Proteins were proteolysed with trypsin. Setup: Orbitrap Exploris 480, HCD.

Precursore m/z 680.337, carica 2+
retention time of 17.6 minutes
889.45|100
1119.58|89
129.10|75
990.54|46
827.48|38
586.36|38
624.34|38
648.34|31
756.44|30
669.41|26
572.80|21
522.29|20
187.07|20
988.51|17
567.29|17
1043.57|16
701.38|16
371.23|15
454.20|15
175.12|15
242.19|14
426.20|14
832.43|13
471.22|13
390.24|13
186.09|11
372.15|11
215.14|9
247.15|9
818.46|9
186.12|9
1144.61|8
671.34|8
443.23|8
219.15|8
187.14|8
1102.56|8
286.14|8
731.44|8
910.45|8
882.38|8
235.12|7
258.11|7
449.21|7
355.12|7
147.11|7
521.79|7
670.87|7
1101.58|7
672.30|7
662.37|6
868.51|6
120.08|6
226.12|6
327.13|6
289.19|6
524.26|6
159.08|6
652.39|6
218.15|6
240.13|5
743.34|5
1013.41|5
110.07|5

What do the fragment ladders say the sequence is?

Precursor (2+) at m/z 680.337: neutral mass 1358.659 Da.

y ions, from the C-terminus, starting at water plus a proton (19.018):
y1 147.11: +128.09 = K
y2 218.15: +71.04 = A
y3 289.19: +71.04 = A
y4 390.24: +101.05 = T
y6 586.36: +196.12 = maybe P + V; order not shown
y7 701.38: +115.02 = D
y8 832.43: +131.05 = M
y9 889.45: +57.02 = G
y10 988.51: +99.06 = V
y11 1102.56: +114.05 = N
How far from the last y ion to MH+? 257.11 = maybe A + W, or E + Q; order not shown

For the b series, read from the N-terminus and start from a proton (1.007):
b ion 187.07: +186.06 = maybe W, or A + D, or E + G; order not shown
b ion 258.11: +71.04 = A
b ion 372.15: +114.04 = N
b ion 471.22: +99.07 = V

Sequence with mass gaps: [186.06]ANVGMD[196.12]TAAK.

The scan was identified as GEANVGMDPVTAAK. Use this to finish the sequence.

- GE: calculated 186.064, observed 186.06
- PV: calculated 196.121, observed 196.12
Its calculated mass is 1358.650 Da, and the precursor gives 1358.659.

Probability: 0.99
Peak assignments: 147.11 y1, 218.15 y2, 289.19 y3, 390.24 y4, 586.36 y6, 701.38 y7, 832.43 y8, 889.45 y9, 988.51 y10, 1102.56 y11, 187.07 b2, 258.11 b3, 372.15 b4, 471.22 b5, 129.10 y1-H2O, 355.12 b4-NH3, 454.20 b5-NH3, 159.08 a2, 443.23 a5